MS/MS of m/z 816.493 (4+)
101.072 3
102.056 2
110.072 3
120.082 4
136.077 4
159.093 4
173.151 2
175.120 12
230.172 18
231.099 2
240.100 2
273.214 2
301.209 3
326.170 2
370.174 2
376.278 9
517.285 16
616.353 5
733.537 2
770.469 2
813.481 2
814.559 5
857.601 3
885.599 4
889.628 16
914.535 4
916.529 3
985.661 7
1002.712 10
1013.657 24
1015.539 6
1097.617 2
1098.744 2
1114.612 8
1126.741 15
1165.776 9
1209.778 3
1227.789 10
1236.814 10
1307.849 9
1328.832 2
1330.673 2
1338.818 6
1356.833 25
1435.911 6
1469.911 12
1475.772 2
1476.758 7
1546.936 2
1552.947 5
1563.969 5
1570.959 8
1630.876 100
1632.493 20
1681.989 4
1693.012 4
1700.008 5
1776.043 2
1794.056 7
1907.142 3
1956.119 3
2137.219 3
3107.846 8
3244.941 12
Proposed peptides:
- [+229.1629]-K[+229.1629]LNAQLTELTEQQAAYIGVK[+229.1629]K[+229.1629], probability 0.99
Modifications: a TMT 6/10/11-plex tag on the N-terminus, a TMT 6/10/11-plex tag on K1, a TMT 6/10/11-plex tag on K20 and a TMT 6/10/11-plex tag on K21
Formula: C136[13C]16H256N32[15N]4O41
Theoretical neutral mass: 3261.9472 Da
Share of listed intensity explained: 54%
Bond coverage: 17 of 20
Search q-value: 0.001
Source protein: Adenosylhomocysteinase (ahcY, Q0KF25)
Order taken from the database: K1-N3, G18-V19
Fragment matches:
101.072 imm(Q)
102.056 imm(E)
136.077 imm(Y)
230.172 cleaved tag
231.099 int. TE
376.278 y1
733.537 y2
814.559 b3
857.601 a4
885.599 b4
889.628 y4
914.535 b12^2+
985.661 a5
1002.712 y5
1013.657 b5
1098.744 a6
1126.741 b6
1165.776 y6
1209.778 b7-H2O
1227.789 b7
1236.814 y7
1307.849 y8
1328.832 a8
1338.818 b8-H2O
1356.833 b8
1435.911 y9
1469.911 b9
1546.936 y10-NH3
1552.947 b10-H2O
1563.969 y10
1570.959 b10
1681.989 b11-H2O
1693.012 y11
1700.008 b11
1776.043 y12-H2O
1794.056 y12
1907.142 y13
1956.119 b13
2137.219 y15

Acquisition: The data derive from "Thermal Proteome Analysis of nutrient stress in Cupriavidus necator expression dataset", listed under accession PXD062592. Material from Cupriavidus necator H16 was analysed. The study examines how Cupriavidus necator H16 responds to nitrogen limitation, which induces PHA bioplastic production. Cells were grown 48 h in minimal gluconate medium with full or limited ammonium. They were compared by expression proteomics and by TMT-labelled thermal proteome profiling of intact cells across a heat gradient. Experimental condition: strain: H16; material: cells. The digesting enzyme was trypsin. Spectra were acquired on Q Exactive. The software merged each recognised isotope cluster into one peak at charge 1.